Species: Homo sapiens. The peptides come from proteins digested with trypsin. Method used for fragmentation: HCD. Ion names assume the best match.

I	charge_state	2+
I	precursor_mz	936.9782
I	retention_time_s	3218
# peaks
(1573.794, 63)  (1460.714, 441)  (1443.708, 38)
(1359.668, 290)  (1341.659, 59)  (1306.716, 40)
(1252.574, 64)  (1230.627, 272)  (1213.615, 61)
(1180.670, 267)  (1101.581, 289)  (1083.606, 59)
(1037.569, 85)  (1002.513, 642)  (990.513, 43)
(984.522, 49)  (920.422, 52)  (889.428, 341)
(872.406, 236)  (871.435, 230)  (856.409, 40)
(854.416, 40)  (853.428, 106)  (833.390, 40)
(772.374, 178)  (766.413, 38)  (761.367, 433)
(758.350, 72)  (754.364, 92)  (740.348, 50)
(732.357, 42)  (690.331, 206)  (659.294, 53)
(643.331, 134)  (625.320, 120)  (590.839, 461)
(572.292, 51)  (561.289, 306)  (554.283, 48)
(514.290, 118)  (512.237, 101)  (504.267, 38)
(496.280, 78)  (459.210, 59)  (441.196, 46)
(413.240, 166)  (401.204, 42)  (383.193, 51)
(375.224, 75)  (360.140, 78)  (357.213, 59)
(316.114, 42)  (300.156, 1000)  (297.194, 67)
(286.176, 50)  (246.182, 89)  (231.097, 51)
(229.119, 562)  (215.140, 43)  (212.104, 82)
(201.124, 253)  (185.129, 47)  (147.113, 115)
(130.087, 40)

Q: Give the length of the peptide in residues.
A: The peptide has 17 residues.

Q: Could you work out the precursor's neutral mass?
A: The expression (m/z − 1.00728) × 2 evaluates to 1871.942 Da.

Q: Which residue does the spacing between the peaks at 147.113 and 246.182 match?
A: Gap: 99.069 | Match: valine (V) | Residue mass: 99.068

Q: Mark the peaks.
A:
147.113 → y_1
246.182 → y_2
375.224 → y_3
504.267 → y_4
561.289 → y_5
690.331 → y_6
761.367 → y_7
889.428 → y_8
1002.513 → y_9
1101.581 → y_10
1230.627 → y_11
1359.668 → y_12
1460.714 → y_13
1573.794 → y_14
229.119 → b_2
300.156 → b_3
413.240 → b_4
514.290 → b_5
643.331 → b_6
772.374 → b_7
871.435 → b_8
984.522 → b_9
130.087 → y_1-NH3
357.213 → y_3-H2O
872.406 → y_8-NH3
1341.659 → y_12-H2O
496.280 → b_5-H2O
625.320 → b_6-H2O
754.364 → b_7-H2O
853.428 → b_8-H2O
201.124 → a_2
185.129 → internal LA
215.140 → internal LT
231.097 → internal TE
286.176 → internal ALT
316.114 → internal EGE
360.140 → internal TEE
459.210 → internal TEEV

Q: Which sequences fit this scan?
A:
1. DLALTEEVIQAEGEEVK [0.99]